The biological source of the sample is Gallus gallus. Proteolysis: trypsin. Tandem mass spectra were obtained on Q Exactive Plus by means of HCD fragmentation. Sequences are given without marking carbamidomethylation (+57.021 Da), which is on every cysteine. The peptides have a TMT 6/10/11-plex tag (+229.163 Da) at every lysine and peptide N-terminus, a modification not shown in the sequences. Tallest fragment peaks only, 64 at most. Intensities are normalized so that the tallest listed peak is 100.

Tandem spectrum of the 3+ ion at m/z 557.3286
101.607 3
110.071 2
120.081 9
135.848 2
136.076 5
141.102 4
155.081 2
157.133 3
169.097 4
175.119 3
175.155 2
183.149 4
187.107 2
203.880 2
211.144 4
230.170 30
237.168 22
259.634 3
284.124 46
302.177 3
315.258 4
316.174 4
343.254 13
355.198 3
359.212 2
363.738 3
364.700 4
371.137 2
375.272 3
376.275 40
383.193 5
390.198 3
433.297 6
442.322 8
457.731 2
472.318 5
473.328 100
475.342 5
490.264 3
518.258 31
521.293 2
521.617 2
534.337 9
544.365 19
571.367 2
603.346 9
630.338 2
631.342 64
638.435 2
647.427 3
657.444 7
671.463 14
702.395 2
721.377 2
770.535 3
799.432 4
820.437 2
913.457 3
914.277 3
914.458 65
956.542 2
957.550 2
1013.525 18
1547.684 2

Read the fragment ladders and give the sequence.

The precursor sits at m/z 557.3286 with charge 3+, so the neutral mass is 1668.964 Da.

We read the y series from the C-terminus, starting from water plus a proton (19.018):
y1 376.275: +357.257 = K(+229.16)
y2 473.328: +97.053 = P
y3 544.365: +71.037 = A
y4 657.444: +113.079 = L/I
The whole peptide (MH+) lies 1012.53 above the last y ion, matching unidentified residues

Starting from a proton (1.007), the b series reads from the N-terminus:
b1 390.198: +389.191 = C(+57.02) with the terminal +229.16
b2 518.258: +128.060 = Q
b3 631.342: +113.084 = L/I
b5 799.432: +168.090 = tentatively A + P, order unknown
b6 914.458: +115.026 = D
b7 1013.525: +99.067 = V

Reading, N- to C-terminus: CQL{168.090}DVLAPK (unresolved stretches are given as masses). Read L as L or I.

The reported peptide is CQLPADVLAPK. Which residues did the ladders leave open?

168.090 Da is PA, whose residues add up to 168.090.
The whole peptide comes to 1668.964 Da, against 1668.964 measured.

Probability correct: 0.99
Peaks accounted for:
141.102: internal PA-CO
169.097: internal PA
183.149: internal LP-CO
211.144: internal LP
230.170: cleaved tag
237.168: y2^2
284.124: internal PAD
376.275: y1
383.193: internal PADV
390.198: b1
473.328: y2
490.264: a2
518.258: b2
544.365: y3
603.346: a3
631.342: b3
657.444: y4
799.432: b5
914.458: b6
1013.525: b7